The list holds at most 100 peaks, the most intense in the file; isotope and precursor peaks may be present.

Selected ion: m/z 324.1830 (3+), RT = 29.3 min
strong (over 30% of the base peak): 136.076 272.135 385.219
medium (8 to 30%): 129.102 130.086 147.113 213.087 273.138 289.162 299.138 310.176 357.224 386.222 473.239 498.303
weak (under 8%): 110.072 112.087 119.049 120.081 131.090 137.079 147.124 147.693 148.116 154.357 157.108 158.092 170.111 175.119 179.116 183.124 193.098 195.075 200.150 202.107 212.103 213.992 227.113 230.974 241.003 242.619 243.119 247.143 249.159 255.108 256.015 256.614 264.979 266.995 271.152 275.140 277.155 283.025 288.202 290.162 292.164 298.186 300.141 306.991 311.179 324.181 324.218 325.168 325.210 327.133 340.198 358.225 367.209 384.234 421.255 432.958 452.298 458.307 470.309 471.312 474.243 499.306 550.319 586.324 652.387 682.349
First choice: RDILYYK
Estimated probability: 0.99
PTMs: none
Chemical formula: C46H71N11O12
Monoisotopic mass: 969.5284 Da
Mass error: -1.2 ppm
Share of listed intensity explained: 84%
Bonds covered: 5 of 6
Source protein: Rho guanine nucleotide exchange factor 9 (ARHGEF9, O43307)
Residues: 357-363
Taxon: Homo sapiens
Observed mass: 969.527 Da
Peak assignments: 272.135 b2, 385.219 b3, 136.076 imm. Y, 473.239 y3, 299.138 internal YY-CO, 147.113 y1, 310.176 y2, 357.224 a3, 130.086 y1-NH3, 129.102 y1-H2O, 498.303 b4, 273.138 b2 M+1, 386.222 b3 M+1, 470.309 a4, 255.108 b2-NH3, 474.243 y3 M+1, 292.164 y2-H2O, 300.141 internal YY-CO M+1, 327.133 internal YY, 249.159 internal LY-CO, 367.209 b3-H2O, 586.324 y4, 358.225 a3 M+1, 137.079 imm. Y M+1, 499.306 b4 M+1, 311.179 y2 M+1, 324.181 precursor+++, 112.087 imm. R-NH3, 277.155 internal LY, 471.312 a4 M+1, 148.116 y1 M+1, 131.090 y1-NH3 M+1

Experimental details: Source species: Homo sapiens. Digestion of the proteins employed trypsin. Fragmentation was done with HCD.